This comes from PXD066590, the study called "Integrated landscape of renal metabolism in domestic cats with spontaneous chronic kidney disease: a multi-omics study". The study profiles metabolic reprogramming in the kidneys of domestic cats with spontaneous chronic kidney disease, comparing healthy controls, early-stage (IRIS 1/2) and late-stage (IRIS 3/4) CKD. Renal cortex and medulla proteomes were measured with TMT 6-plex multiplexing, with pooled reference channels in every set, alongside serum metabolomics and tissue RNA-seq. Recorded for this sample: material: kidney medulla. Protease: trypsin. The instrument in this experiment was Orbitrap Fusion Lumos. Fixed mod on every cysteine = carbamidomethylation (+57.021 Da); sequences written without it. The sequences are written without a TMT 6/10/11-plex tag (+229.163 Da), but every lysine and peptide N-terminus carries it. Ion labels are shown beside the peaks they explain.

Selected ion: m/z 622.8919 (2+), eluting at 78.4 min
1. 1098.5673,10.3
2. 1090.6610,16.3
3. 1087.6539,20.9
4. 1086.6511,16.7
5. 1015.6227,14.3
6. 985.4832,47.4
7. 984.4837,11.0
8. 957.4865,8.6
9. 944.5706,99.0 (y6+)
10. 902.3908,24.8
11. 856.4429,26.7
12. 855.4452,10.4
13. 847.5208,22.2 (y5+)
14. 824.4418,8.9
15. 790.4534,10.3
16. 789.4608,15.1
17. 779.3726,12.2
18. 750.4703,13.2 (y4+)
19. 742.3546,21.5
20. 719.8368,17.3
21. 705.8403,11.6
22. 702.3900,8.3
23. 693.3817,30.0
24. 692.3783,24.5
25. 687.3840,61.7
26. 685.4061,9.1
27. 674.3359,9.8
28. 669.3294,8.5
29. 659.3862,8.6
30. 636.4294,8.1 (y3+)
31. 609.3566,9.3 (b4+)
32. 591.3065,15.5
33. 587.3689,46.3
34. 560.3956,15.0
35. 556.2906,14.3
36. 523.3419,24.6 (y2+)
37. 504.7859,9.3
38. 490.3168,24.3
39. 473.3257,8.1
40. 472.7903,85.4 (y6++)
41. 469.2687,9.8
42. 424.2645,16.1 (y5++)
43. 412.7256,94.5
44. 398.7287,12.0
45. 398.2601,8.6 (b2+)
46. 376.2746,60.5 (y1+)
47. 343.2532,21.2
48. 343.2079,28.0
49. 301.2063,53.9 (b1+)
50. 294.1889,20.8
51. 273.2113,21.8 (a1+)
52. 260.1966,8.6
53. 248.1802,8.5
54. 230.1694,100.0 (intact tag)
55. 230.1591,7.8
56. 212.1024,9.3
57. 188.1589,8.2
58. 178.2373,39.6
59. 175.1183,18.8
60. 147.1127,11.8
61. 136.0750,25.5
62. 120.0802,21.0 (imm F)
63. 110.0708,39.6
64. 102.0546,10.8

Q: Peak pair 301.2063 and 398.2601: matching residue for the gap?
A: The distance between the peaks is 97.0538, which fits the residue mass of proline (P), 97.0528.

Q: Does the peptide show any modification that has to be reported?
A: No.

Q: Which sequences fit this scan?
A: APPNLFK
Chance of being right: 0.99
Also possible: -

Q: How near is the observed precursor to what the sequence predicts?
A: -0.2 ppm, based on a calculated m/z of 622.8920.